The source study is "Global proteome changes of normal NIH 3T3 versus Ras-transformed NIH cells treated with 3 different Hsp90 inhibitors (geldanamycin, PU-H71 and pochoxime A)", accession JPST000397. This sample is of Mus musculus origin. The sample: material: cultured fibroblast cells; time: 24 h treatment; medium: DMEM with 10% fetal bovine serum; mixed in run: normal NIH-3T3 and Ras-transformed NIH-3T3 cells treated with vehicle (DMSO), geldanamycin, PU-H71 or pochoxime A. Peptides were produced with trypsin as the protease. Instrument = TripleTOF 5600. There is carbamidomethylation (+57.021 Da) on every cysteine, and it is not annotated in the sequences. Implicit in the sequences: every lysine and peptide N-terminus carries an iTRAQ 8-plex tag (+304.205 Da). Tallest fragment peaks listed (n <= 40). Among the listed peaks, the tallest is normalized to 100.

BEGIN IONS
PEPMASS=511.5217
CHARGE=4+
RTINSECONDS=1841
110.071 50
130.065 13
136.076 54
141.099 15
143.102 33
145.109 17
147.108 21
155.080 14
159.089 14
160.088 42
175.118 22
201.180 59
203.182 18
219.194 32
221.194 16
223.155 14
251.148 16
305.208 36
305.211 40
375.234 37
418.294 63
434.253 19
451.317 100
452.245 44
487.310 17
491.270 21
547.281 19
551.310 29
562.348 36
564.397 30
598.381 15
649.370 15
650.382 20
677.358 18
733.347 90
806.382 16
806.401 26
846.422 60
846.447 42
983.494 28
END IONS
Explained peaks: {"y1+": 175.118, "y3+": 375.234, "y5+": 547.281, "y7+": 733.347, "y8+": 846.422, "y9+": 983.494, "b1+": 418.294, "b3+": 562.348, "immonium H": 110.071, "intact tag": 305.211}
Best candidate: LSGAQADLHIGEGDSIR (almost certain)
Modified residues: only the fixed ones | Formula: C79[13C]7H143N26[15N]O30 | Calculated monoisotopic mass: 2042.0699 Da | Intensity explained: 35% | From protein: Persulfide dioxygenase ETHE1, mitochondrial (Ethe1, Q9DCM0) | Species: Mus musculus | Measured neutral mass: 2042.058 Da | Residues the ladder does not order: S2-G3, A4-L8, G11-E12, G13-D14, S15-I16